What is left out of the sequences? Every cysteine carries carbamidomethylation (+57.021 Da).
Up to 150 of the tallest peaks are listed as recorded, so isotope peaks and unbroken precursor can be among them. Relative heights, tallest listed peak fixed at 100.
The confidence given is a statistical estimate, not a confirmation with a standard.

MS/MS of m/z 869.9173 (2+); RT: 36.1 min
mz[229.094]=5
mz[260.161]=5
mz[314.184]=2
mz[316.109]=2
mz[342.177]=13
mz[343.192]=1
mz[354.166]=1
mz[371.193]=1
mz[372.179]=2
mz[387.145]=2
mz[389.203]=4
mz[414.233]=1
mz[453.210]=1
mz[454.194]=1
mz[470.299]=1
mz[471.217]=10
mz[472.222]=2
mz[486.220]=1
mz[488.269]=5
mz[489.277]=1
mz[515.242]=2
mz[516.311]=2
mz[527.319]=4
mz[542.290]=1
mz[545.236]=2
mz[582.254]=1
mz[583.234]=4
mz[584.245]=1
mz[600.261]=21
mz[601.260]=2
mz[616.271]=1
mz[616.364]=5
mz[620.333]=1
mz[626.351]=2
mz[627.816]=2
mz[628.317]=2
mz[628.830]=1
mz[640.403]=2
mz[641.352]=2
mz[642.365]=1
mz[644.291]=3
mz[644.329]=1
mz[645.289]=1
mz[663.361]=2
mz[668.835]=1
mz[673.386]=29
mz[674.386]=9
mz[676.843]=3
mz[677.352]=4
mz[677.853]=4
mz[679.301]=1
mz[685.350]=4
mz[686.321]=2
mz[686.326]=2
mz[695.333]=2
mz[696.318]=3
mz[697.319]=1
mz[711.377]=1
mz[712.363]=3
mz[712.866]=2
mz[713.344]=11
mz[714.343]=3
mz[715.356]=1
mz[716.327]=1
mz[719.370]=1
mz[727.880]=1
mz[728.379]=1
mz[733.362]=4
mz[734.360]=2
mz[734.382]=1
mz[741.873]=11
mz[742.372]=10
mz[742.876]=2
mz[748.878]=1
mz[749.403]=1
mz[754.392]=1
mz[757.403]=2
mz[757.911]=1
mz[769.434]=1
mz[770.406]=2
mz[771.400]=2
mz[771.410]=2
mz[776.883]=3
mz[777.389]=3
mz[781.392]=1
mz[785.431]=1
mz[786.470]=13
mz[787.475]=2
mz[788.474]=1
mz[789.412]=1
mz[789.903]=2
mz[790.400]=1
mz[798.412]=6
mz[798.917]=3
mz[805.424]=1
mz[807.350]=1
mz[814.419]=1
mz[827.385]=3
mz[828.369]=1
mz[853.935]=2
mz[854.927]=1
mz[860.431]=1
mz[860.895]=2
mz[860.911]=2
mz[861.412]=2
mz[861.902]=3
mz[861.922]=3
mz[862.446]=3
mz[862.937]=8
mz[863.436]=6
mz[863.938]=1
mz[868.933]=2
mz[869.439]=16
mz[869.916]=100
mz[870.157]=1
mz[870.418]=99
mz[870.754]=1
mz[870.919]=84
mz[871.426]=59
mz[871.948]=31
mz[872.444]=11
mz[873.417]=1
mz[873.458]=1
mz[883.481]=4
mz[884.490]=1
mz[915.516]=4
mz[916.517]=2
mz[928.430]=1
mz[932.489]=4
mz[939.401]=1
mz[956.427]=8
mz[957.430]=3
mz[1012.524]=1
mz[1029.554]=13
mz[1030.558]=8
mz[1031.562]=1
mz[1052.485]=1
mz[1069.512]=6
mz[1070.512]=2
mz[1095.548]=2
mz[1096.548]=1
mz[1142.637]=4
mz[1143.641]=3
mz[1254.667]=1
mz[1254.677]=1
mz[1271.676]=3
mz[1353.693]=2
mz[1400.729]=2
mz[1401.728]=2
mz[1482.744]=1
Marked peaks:
y4	516.311
y8	932.489
y9	1095.548
y11^2	676.843
y12^2	712.363
y13^2	776.883
b3	316.109
b4	387.145
b5	515.242
b6	644.291
b7	807.350
parent-18^2	860.911
parent^2	869.916
b6 M+1	645.289
y12^2 M+1	712.866
y13^2 M+1	777.389
parent-18^2 M+1	861.412
parent-18^2 M+2	861.922
parent^2 M+1	870.418
parent^2 M+2	870.919
parent^2 M+3	871.426
y9 M+1	1096.548
Rank 1: ADEAKEYGMIDEVLR
Assignment confidence: 0.90
Modifications: none
Theoretical neutral mass: 1737.8244 Da
Precursor mass error: -2.5 ppm
Backbone bonds with an ion: 7 of 14
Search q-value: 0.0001
Precursor neutral mass: 1737.820 Da
Residues the ladder does not order: A1-D2, G8-D11, E12-R15

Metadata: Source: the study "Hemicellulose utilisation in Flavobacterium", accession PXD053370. The sample analysed here came from Flavobacterium sp. F52. Recorded for this sample: material: whole cells; medium: minimal A medium with glucose. Proteins were cut into peptides with trypsin. MS instrument: Orbitrap Fusion.